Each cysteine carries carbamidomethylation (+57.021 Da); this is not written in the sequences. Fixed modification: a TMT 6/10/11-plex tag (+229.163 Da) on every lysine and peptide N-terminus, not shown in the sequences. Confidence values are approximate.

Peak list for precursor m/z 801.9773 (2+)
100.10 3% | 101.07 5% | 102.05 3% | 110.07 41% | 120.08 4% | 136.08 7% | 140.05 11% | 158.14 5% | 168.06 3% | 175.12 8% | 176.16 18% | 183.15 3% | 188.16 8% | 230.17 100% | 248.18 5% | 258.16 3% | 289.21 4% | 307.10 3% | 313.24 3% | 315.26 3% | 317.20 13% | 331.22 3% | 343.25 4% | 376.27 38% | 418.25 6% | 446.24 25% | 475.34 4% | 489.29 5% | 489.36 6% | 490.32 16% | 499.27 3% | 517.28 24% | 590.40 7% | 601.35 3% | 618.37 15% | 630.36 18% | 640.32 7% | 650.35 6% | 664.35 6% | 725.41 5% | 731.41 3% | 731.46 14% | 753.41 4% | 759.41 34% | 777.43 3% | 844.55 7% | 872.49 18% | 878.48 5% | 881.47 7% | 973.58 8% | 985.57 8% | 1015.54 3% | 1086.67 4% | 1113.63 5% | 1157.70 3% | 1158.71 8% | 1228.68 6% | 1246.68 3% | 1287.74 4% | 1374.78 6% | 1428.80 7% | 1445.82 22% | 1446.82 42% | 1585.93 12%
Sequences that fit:
1) SEAIEILQNK (confident)
Formula: C65[13C]8H125N15[15N]2O22; Theoretical neutral mass: 1601.9394 Da; Precursor mass error: +0.4 ppm; Matched intensity: 55%; Backbone bonds with an ion: 9 of 9; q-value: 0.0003; Protein's organism: Nematostella vectensis; Precursor neutral mass: 1601.940 Da; Residues whose order the peaks leave open: none
Explained peaks:
imm Q 101.07
imm E 102.05
cleaved tag 230.17
a1 289.21
b1 317.20
y1 376.27
a2 418.25
b2 446.24
a3 489.29
y2 490.32
b3-H2O 499.27
b3 517.28
y3-NH3 601.35
y3 618.37
b4 630.36
a5 731.41
y4 731.46
b5 759.41
y5 844.55
b6 872.49
y6 973.58
b7 985.57
y7 1086.67
b8 1113.63
y8 1157.70

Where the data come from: In terms of species, the sample is from Nematostella vectensis. enzyme=trypsin. Analysis was carried out on Q Exactive.